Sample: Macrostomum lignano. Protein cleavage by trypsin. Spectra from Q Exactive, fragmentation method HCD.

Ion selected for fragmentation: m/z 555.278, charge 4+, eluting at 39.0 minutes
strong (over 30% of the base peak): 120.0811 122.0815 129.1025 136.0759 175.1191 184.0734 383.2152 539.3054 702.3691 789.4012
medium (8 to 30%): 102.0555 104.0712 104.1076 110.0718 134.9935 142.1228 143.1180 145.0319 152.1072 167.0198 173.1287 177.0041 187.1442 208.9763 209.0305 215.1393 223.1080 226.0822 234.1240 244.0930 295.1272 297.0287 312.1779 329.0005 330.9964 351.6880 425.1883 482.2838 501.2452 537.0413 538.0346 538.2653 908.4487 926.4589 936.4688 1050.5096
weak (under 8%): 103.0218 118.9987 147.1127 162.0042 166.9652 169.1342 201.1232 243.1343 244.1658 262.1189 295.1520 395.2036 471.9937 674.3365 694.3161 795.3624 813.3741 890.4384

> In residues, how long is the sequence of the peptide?
Length: 20 residues.

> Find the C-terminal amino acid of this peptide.
R (arginine).

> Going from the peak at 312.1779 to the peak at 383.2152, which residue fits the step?
The gap amounts to 71.0373; the matching residue is alanine (A) at residue mass 71.0371.

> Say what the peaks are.
mz,ion
102.0555,immonium E
110.0718,immonium H
120.0811,immonium F
136.0759,immonium Y
173.1287,int. SI-CO
175.1191,y(1)
187.1442,a(2)
201.1232,int. SI
215.1393,b(2)
226.0822,int. EN-H2O
234.1240,int. NF-CO
243.1343,int. IE
244.0930,int. EN
244.1658,a(3)
262.1189,int. NF
295.1520,y(2)-NH3
312.1779,y(2)
351.6880,y(6)^2+
383.2152,y(3)
395.2036,y(7)^2+
482.2838,y(4)
539.3054,y(5)
702.3691,y(6)
789.4012,y(7)
908.4487,b(9)-H2O
926.4589,b(9)
936.4688,y(8)
1050.5096,y(9)

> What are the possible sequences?
* LTGLHETSSIENFSYGVAHR [almost certain, 99%]

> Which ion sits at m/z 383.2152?
m/z 383.2152 represents y(3), namely the last 3 residues (AHR), charge 1+.

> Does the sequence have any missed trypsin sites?
No missed sites.